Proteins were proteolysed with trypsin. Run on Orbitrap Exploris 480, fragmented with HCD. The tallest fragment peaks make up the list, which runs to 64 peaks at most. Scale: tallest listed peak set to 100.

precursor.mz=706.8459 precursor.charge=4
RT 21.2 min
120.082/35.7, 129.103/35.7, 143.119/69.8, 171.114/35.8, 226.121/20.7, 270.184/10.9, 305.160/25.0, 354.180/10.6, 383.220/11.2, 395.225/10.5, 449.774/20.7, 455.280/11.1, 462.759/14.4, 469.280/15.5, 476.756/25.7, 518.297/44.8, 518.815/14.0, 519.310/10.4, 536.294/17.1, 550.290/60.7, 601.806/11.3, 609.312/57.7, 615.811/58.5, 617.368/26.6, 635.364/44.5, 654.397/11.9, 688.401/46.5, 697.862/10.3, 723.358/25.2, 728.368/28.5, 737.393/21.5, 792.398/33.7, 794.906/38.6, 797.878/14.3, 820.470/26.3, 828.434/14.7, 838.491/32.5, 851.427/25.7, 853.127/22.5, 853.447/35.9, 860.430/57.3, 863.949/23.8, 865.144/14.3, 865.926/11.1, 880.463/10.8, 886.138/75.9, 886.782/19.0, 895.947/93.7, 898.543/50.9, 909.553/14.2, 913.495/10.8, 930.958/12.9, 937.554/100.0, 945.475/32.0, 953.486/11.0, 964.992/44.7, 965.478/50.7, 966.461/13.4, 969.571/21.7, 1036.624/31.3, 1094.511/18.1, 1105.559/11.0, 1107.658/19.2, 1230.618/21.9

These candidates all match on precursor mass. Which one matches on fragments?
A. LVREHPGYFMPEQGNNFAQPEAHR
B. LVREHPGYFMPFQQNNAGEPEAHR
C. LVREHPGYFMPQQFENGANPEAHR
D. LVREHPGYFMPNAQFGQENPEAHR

Option: C; peptide: LVREHPGYFMPQQFENGANPEAHR. Matches (b and y ions) = 10 for A, 12 for B, 16 for C and 11 for D.

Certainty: 0.99
Assigned peaks: 550.290 b9(2+), 615.811 b10(2+), 609.312 y5, 635.364 b5, 120.082 imm(F), 792.398 b13(2+), 728.368 b12(2+), 476.756 b8(2+), 851.427 y8, 723.358 y6, 305.160 y5(2+), 1230.618 b10, 1094.511 y10, 797.878 y14(2+), 383.220 y3, 865.926 b14(2+), 354.180 internal PQQ, 395.225 b7(2+)
Further peaks fit a co-eluting peptide: GIVVREPSVVAMDM(+15.99)DNKAPLAVGDKAK/4 at m/z 707.38, with 171.114 b2, 270.184 b3, 518.297 y5, 617.368 y6, 654.397 b6, 688.401 y7, 898.543 y9, 937.554 b9, 1036.624 b10, 1107.658 b11